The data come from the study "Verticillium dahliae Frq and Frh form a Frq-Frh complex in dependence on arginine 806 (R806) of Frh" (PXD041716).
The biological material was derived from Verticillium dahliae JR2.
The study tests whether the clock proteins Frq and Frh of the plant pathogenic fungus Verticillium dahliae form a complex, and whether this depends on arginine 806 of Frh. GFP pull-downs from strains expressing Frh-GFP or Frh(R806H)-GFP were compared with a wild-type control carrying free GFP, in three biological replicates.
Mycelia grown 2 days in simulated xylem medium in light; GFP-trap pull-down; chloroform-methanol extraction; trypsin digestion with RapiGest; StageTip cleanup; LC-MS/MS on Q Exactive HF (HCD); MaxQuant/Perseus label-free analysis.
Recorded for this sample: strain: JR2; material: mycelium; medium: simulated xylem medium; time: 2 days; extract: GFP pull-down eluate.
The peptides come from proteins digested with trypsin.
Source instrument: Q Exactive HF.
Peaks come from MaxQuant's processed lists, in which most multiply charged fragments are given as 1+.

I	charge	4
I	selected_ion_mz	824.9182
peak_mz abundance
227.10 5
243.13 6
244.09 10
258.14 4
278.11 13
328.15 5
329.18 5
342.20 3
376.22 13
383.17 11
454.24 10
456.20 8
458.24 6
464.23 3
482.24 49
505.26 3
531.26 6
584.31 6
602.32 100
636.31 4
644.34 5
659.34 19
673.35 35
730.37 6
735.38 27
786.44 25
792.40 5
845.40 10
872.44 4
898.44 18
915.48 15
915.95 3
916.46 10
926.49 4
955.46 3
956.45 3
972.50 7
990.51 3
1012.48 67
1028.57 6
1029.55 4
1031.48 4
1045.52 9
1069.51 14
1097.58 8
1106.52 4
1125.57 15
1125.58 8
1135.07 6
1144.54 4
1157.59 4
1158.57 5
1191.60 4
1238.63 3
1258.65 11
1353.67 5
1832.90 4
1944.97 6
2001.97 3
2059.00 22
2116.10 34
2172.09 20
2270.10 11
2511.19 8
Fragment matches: 376.22 [y3 +TQK]; 505.26 [y4 +E]; 602.32 [y5 +P]; 673.35 [y6 +A]; 786.44 [y7 +L]; 915.48 [y8 +E]; 458.24 [y8^2]; 1028.57 [y9 +I]; 1157.59 [y10 +E]; 1258.65 [y11 +T]; 915.95 [y15^2]; 972.50 [y16^2 +L]; 2059.00 [y17 +D]; 2172.09 [y18 +L]; 383.17 [b4]; 482.24 [b5 +V]; 636.31 [b7 +PG]; 735.38 [b8 +V]; 898.44 [b9 +Y]; 1012.48 [b10 +N]; 1125.57 [b11 +I]; 1353.67 [b13 +LD]; 1135.07 [b20^2]; 1191.60 [b21^2 +I]; 258.14 [y2-17]; 584.31 [y5-18]; 464.23 [b5-18]; 454.24 [a5]; 1097.58 [a11]; 227.10 [int PE]; 243.13 [int LE]; 278.11 [int YN]; 328.15 [int PET]; 342.20 [int ILD]; 531.26 [int PGVYN]; 644.34 [int PGVYNI]
Leading candidate: ASSHVPGVYNILDLEEEK(cam)TEIELAPETQK
Confidence: long shot
Runners-up: ASSHVPGVYNILDLEEE(cam)KTEIELAPETQK (long shot); ASSHVPGVYNILDLEE(cam)EKTEIELAPETQK (long shot); ASSHVPGVYNILDLE(cam)EEKTEIELAPETQK (long shot)
These differ only in where the modification sits.
Observed mass: 3295.644 Da